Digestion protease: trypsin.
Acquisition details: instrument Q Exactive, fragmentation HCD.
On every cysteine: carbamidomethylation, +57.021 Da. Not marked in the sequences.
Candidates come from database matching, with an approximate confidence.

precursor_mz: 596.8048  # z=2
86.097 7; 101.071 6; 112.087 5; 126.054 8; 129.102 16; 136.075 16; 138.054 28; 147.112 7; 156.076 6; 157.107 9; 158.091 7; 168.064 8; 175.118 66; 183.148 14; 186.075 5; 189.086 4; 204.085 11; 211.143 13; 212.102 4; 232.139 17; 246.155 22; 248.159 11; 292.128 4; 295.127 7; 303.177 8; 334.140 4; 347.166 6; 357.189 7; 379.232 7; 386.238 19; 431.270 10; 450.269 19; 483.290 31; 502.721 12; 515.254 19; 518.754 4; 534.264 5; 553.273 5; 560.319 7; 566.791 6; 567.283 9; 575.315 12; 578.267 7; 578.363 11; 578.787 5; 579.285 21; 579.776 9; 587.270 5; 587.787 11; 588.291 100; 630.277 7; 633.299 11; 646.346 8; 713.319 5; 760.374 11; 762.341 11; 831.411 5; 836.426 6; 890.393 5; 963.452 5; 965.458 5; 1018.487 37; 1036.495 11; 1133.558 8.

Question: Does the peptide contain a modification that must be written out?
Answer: None to report.

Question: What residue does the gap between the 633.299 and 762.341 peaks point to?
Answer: The distance between the peaks is 129.042, which fits the residue mass of glutamate (E), 129.043.

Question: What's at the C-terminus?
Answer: That is arginine (R).

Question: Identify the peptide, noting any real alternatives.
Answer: RAEFEEQKR
P(correct): 99%
Competing matches: none

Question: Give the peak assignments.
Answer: 588.291 is precursor-NH3^2, 175.118 is y1, 1018.487 is b8, 633.299 is b5, 762.341 is b6, 587.787 is precursor-H2O^2, 1036.495 is y8, 431.270 is y3, 157.107 is y1-H2O, 560.319 is y4, 357.189 is b3, 158.091 is y1-NH3, 836.426 is y6, 101.071 is imm(Q), 890.393 is b7, 112.087 is imm(R-NH3), 965.458 is y7, 518.754 is y8^2

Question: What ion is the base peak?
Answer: m/z 588.291 is precursor-NH3^2: the whole peptide after loss of ammonia.

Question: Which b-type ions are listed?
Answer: b3, b5, b6, b7 and b8.